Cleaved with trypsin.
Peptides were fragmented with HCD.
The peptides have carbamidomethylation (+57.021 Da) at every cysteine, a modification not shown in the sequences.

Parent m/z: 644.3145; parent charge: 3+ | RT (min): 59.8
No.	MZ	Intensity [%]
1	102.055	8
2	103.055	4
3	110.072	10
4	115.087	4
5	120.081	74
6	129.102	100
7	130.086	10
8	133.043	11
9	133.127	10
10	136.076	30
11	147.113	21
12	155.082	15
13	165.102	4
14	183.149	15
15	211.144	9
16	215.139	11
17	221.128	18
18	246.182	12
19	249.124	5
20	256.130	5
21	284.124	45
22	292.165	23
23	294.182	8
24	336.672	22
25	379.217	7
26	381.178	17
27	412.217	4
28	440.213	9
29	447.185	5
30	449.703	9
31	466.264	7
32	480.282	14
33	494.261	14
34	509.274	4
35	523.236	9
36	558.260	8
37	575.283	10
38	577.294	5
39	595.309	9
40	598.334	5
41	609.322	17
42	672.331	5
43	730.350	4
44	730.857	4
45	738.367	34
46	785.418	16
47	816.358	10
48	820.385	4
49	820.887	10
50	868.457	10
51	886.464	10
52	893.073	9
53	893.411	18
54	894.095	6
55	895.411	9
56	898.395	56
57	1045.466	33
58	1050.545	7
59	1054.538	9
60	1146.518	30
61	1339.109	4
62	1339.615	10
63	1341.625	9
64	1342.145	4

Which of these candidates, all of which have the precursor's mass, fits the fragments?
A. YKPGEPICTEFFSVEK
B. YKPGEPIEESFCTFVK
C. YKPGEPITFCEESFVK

Which one? C, YKPGEPITFCEESFVK. Matched b and y fragment ions: 9 for A, 9 for B and 17 for C.

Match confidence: almost certain
Peaks accounted for: y1 at 147.11; y2 at 246.18; y4 at 480.28; y5 at 609.32; y6 at 738.37; y7 at 898.40; y7++ at 449.70; y8 at 1045.47; y8++ at 523.24; y9 at 1146.52; y14++ at 820.39; b2 at 292.17; b5 at 575.28; b6 at 672.33; b6++ at 336.67; b7 at 785.42; b8 at 886.46; y1-H2O at 129.10; y1-NH3 at 130.09; y11-NH3 at 1339.62; b5-NH3 at 558.26; b8-H2O at 868.46; internal PG at 155.08; internal PI-CO at 183.15; internal PI at 211.14; internal IT at 215.14; internal TF-CO at 221.13; internal TF at 249.12; internal PGE at 284.12; internal PGEP at 381.18; internal KPGE at 412.22; internal PGEPI at 494.26; internal PGEPIT at 595.31; immonium E at 102.06; immonium F at 120.08; immonium C(cam) at 133.04; immonium Y at 136.08